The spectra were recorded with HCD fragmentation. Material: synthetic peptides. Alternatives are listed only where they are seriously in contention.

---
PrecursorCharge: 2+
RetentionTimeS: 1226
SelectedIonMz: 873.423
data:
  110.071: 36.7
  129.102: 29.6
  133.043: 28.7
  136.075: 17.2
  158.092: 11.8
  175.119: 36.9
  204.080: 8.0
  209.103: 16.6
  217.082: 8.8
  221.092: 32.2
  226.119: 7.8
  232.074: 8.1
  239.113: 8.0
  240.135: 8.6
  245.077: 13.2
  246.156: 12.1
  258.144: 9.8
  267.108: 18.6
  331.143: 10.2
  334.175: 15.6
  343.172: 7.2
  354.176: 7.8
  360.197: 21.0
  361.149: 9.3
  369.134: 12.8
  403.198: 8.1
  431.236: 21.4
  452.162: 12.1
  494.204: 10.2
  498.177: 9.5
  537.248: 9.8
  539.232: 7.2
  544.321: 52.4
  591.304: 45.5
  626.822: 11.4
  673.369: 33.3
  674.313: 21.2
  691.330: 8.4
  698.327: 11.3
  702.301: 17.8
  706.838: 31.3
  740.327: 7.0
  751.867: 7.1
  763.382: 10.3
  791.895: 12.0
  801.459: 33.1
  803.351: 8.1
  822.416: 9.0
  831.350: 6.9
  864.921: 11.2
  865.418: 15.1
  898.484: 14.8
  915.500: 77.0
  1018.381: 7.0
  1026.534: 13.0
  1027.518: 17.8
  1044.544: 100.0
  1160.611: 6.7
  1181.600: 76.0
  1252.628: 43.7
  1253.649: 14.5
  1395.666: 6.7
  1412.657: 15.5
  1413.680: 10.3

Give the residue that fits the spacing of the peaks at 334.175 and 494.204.
The match is cysteine (C) with carbamidomethylation: gap 160.029, residue mass 160.031.

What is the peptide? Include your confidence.
YGIC(cam)AHENKELANAR
Confidence in the match: confident, 99%
Runners-up: none in contention

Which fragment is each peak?
110.07: Imm-H
133.04: Imm-C(cam)
136.08: Imm-Y
158.09: y_1-NH3
175.12: y_1
204.08: C(cam)A-CO internal
209.10: AH internal
221.09: b_2
232.07: C(cam)A internal
239.11: HE-CO internal
240.14: KE-H2O internal
246.16: y_2
258.14: KE internal
267.11: HE internal
331.14: GIC(cam) internal
334.18: b_3
343.17: y_3-NH3
360.20: y_3
369.13: C(cam)AH internal
431.24: y_4
494.20: b_4
498.18: C(cam)AHE internal
537.25: b_9²⁺
544.32: y_5
591.30: y_10²⁺
626.82: y_11²⁺
673.37: y_6
674.31: a_6
698.33: y_12-NH3²⁺
702.30: b_6
706.84: y_12²⁺
763.38: y_13²⁺
791.90: y_14²⁺
801.46: y_7
803.35: a_7
831.35: b_7
898.48: y_8-NH3
915.50: y_8
1026.53: y_9-H2O
1027.52: y_9-NH3
1044.54: y_9
1181.60: y_10
1252.63: y_11
1412.66: y_12

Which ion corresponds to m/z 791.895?
At m/z 791.895 the ion is y_14²⁺, which denotes the last 14 residues (GICAHENKELANAR), charge 2+.

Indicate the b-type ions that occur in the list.
b2, b3, b4, b6, b7 and b9.

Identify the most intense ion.
Ion: y_9. m/z: 1044.544. Corresponds to the last 9 residues (ENKELANAR), charge 1+.